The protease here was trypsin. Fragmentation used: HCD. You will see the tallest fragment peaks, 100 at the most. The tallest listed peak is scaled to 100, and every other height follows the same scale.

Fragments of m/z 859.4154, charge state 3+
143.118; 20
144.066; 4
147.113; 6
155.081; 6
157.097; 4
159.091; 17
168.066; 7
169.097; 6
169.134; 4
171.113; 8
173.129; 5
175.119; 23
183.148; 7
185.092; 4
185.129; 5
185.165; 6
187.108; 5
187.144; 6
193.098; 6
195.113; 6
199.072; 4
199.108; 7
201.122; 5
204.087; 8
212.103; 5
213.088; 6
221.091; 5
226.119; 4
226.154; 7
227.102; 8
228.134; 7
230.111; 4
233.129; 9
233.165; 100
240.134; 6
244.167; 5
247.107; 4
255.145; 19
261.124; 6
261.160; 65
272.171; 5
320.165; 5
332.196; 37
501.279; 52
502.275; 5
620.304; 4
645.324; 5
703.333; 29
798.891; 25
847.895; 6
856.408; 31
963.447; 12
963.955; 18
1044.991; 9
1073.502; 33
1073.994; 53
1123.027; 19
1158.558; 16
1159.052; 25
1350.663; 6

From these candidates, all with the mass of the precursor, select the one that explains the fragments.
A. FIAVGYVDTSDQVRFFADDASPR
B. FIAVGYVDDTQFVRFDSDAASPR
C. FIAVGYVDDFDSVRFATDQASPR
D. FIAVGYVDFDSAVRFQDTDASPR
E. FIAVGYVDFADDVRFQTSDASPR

FIAVGYVDDTQFVRFDSDAASPR, labeled B.

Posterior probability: 99%
Identified fragments:
* 143.118 = internal-AV-CO
* 157.097 = internal-VG
* 171.113 = internal-AV
* 175.119 = y1
* 185.092 = internal-SP
* 185.129 = internal-IA
* 193.098 = internal-GY-CO
* 212.103 = internal-TQ-H2O
* 221.091 = internal-GY
* 228.134 = internal-AVG
* 230.111 = internal-TQ
* 233.165 = a2
* 255.145 = y2-NH3
* 261.160 = b2
* 272.171 = y2
* 332.196 = b3
* 501.279 = y5
* 703.333 = y7
* 798.891 = y14(2+)
* 847.895 = y15-NH3(2+)
* 856.408 = y15(2+)
* 963.447 = y17(2+)
* 963.955 = y17(2+) iso1
* 1044.991 = y18(2+)
* 1073.502 = y19(2+)
* 1073.994 = b19(2+)
* 1123.027 = y20(2+)
* 1158.558 = y21(2+)
* 1159.052 = y21(2+) iso1
* 1350.663 = y12-NH3